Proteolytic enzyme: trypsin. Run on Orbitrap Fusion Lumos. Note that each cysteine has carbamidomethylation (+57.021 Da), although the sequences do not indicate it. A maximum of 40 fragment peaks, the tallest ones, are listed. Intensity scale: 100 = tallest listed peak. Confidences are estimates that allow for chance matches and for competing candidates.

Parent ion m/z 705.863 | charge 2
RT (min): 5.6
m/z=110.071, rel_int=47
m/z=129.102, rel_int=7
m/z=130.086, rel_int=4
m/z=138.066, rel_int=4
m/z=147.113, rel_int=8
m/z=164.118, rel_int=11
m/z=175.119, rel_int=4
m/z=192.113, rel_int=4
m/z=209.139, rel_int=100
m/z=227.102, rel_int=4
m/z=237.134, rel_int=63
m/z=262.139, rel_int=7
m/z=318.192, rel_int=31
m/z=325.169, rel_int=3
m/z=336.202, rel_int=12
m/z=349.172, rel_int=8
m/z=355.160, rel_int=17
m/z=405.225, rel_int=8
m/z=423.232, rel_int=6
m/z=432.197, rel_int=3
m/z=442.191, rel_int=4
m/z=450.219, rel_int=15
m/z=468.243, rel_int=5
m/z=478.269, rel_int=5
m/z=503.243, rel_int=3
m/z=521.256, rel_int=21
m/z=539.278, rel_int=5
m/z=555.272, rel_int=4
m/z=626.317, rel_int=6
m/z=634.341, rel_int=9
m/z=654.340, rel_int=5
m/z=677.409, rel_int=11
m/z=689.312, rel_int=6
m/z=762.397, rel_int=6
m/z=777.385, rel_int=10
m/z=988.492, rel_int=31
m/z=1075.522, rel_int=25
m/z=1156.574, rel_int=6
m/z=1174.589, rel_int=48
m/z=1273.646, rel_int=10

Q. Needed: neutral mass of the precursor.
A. 1409.711 Da, found by subtracting 1.00728 from the m/z and multiplying the difference by 2.

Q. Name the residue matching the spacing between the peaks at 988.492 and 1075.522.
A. A difference of 87.030 is observed; it matches serine (S), residue mass 87.032.

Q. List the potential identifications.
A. HVVSPEQIATSDK
Est. probability: 99%

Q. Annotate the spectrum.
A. immonium H (110.071), y1-H2O (129.102), y1-NH3 (130.086), y1 (147.113), a2 (209.139), int PE (227.102), b2 (237.134), y2 (262.139), b3-H2O (318.192), b6²⁺ (325.169), b3 (336.202), y3 (349.172), int PEQ (355.160), b4-H2O (405.225), b4 (423.232), int SPEQ (442.191), y4 (450.219), int PEQI (468.243), y5-H2O (503.243), y5 (521.256), int PEQIA (539.278), y6 (634.341), y7 (762.397), b7 (777.385), y9 (988.492), y10 (1075.522), y11-H2O (1156.574), y11 (1174.589), y12 (1273.646)

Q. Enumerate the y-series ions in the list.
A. y1, y2, y3, y4, y5, y6, y7, y9, y10, y11 and y12.

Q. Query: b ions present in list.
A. b2, b3, b4, b6 and b7.

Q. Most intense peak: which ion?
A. The ion at m/z 209.139 is a2, corresponding to the first 2 residues (HV), charge 1+, minus CO.

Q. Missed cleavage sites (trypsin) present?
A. It has none.